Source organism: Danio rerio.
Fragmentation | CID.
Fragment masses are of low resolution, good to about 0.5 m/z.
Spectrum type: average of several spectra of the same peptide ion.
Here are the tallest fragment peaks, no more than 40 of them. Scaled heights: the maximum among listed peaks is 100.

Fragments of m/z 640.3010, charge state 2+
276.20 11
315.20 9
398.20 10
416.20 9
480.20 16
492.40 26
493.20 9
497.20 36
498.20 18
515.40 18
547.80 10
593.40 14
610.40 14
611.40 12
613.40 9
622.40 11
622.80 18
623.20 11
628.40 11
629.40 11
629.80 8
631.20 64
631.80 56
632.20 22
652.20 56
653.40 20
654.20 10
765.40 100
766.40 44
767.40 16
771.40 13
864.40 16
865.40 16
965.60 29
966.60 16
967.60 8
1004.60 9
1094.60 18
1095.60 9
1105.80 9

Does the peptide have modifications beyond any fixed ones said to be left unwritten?
Yes (carbamidomethylation on C7).

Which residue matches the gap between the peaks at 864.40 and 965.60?
Taking the difference yields 101.20, in agreement with threonine (T), residue mass 101.05.

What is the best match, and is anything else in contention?
NAETVLC(+57.02)SETR (very strong, 99%)

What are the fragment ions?
276.20: y(2)
315.20: b(3)
398.20: b(4)-H2O
416.20: b(4)
492.40: y(4)
493.20: y(4)+i
497.20: b(5)-H2O
515.40: b(5)
547.80: y(9)²⁺
610.40: b(6)-H2O
628.40: b(6)
631.20: prec-H2O²⁺
652.20: y(5)
765.40: y(6)
766.40: y(6)+i
771.40: b(7)-NH3
864.40: y(7)
965.60: y(8)
966.60: y(8)+i
1004.60: b(9)
1094.60: y(9)
1095.60: y(9)+i

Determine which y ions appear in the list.
y2, y4, y5, y6, y7, y8 and y9.

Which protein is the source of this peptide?
Piwi-like protein 1 (piwil1, Q8UVX0), residues 174 to 184.

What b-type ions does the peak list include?
b3, b4, b5, b6 and b9.

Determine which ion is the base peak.
Ion: y(6). m/z: 765.40. Corresponds to the last 6 residues (LCSETR), charge 1+.